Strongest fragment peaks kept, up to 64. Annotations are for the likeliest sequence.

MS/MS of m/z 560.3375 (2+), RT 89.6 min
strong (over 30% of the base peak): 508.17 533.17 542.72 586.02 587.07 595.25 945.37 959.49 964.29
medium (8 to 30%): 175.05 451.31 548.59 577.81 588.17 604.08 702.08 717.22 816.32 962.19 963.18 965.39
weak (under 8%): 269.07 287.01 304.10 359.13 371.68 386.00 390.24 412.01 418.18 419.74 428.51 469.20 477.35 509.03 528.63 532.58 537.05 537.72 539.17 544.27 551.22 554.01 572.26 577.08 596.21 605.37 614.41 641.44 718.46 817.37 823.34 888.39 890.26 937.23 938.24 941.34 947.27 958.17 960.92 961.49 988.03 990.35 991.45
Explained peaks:
175.05 y1 +R
304.10 y2 +E
587.07 y5 +AIV
702.08 y6 +D
418.18 b1 +(tmtpro)-I
533.17 b2 +D
604.08 b3 +A
717.22 b4 +I
816.32 b5 +V
945.37 b6 +E
287.01 y2-NH3
386.00 y3-NH3
586.02 b3-H2O
390.24 a1
588.17 y5 isotope
817.37 b5 isotope
Putative peptide: (tmtpro)-IDAIVER (0.90)
Mods: a TMTpro tag on the N-terminus
Calculated mass: 1118.6620 Da
Precursor error: -1.4 ppm
Bonds covered: 6 of 6
Neutral mass: 1118.660 Da

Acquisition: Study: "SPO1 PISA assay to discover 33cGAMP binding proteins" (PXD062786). Sample: Bacillus phage SPO1. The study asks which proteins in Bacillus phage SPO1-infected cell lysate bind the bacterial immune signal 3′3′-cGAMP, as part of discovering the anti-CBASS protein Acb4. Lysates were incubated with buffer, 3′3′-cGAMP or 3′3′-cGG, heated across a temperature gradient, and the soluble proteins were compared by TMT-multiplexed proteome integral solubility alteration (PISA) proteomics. Experimental condition: material: phage-infected cell lysate; extract: soluble protein after heat treatment (PISA); multiplexed conditions: buffer control, 3′3′-cGAMP 200 µM, 3′3′-cGG 200 µM; heat gradient 48–58 °C. The protease used was trypsin. Fragmentation by CID; spectra measured on Orbitrap Eclipse. Fragment tolerance: 0.5 m/z.